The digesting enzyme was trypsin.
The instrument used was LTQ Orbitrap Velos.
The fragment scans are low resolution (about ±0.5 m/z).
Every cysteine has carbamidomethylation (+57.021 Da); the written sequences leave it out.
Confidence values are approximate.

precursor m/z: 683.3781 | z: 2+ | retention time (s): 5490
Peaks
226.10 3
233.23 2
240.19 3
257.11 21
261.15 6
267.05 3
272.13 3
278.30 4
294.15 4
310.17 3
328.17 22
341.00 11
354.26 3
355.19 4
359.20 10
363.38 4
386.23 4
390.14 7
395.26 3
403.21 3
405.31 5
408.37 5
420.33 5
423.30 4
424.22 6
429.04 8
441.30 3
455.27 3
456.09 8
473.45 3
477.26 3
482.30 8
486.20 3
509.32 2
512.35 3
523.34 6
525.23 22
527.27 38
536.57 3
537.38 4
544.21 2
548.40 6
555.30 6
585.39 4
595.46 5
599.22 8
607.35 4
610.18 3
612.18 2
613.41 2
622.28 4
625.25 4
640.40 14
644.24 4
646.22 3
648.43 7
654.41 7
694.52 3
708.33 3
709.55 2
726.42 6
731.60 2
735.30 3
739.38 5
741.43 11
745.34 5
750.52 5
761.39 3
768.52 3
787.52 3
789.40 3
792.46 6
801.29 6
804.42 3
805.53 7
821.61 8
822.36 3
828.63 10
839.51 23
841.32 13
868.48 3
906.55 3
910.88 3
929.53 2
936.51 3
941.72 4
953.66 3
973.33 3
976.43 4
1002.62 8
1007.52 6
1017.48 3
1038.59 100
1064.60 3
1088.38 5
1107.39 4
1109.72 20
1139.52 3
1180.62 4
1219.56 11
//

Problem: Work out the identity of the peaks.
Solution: y3 (359.20) | y5 (527.27) | y6 (640.40) | y7 (741.43) | y8 (828.63) | y10 (1038.59) | y11 (1109.72) | y12 (1180.62) | b3 (257.11) | b4 (328.17) | b7 (625.25) | b8 (726.42) | b9 (839.51) | b10 (936.51) | b11 (1007.52) | y5-H2O (509.32) | b3-NH3 (240.19) | b4-H2O (310.17) | b7-H2O (607.35) | b8-H2O (708.33)

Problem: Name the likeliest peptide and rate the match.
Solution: {"NAAAPLSTLPAPSR": "90%"}